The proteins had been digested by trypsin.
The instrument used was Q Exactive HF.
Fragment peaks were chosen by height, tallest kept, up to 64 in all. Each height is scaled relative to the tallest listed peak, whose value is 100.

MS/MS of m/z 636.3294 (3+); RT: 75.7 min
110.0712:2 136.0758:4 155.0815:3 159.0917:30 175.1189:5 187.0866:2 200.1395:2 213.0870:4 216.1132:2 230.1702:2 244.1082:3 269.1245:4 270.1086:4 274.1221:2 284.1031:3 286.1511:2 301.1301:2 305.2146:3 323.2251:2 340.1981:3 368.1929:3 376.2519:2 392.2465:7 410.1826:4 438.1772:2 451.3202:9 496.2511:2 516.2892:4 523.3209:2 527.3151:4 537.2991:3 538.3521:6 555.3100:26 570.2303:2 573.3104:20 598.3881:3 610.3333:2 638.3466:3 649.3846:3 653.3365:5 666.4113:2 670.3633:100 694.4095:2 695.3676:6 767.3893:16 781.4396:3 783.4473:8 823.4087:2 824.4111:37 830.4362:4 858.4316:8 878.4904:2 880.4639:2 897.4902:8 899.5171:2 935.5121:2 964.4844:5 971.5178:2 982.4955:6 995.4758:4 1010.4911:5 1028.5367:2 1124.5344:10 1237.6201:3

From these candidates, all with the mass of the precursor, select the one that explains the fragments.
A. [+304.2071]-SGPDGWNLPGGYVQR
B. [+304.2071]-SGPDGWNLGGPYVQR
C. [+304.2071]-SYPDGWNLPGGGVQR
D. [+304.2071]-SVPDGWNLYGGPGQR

(C)
Matches (b and y ions) = 2 for A, 2 for B, 13 for C and 3 for D.

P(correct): 0.99
Annotated peaks: 670.3633: y7; 824.4111: b5; 159.0917: imm W; 555.3100: b2; 573.3104: y6; 767.3893: b4; 1124.5344: b7; 897.4902: y9; 783.4473: y8; 392.2465: b1; 982.4955: a6; 1010.4911: b6; 653.3365: y7-NH3; 175.1189: y1; 527.3151: a2; 136.0758: imm Y; 213.0870: PD internal; 270.1086: PDG internal; 516.2892: y5; 269.1245: PGGG internal; 537.2991: b2-H2O; 244.1082: GW internal; 155.0815: PG internal; 305.2146: tag ion; 368.1929: PGGGV internal; 1237.6201: b8; 216.1132: GW-CO internal; 301.1301: WN internal; 880.4639: y9-NH3; 570.2303: PDGWN internal; 286.1511: y2-NH3; 496.2511: PGGGVQ internal